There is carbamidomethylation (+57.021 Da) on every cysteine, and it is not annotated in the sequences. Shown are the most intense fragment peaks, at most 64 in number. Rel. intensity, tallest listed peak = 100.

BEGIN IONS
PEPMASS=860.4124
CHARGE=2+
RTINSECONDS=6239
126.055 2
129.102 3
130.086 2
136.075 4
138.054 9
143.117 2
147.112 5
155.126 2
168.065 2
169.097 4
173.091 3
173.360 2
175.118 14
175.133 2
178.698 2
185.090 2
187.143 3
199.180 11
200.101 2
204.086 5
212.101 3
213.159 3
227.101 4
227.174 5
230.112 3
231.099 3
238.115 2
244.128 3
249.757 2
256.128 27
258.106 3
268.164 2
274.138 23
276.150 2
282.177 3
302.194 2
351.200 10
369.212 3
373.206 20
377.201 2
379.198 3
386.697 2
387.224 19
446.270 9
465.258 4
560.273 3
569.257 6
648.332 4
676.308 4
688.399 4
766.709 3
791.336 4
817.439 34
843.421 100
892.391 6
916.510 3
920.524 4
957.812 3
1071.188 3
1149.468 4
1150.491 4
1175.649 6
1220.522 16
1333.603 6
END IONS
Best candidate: SSVLIAQ[+0.9840]QTDTSDPEK
Est. probability: 0.55
Lower-ranked matches: SSVLIAQQ[+0.9840]TDTSDPEK, 0.30
Positional isomers that this scan does not fully resolve.
From protein: Ran GTPase-activating protein 1 (RANGAP1, P46060); Location: 453-468; Organism: Homo sapiens
Fragment matches, taking the likeliest candidate: 147.11 [y(1)], 276.15 [y(2)], 373.21 [y(3)], 676.31 [y(6)], 791.34 [y(7)], 892.39 [y(8)], 1220.52 [y(11)], 1333.60 [y(12)], 274.14 [b(3)], 387.22 [b(4)], 129.10 [y(1)-H2O], 130.09 [y(1)-NH3], 256.13 [b(3)-H2O], 369.21 [b(4)-H2O]

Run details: organism=Homo sapiens. Proteins were subjected to digestion with trypsin. MS/MS fragmentation: HCD.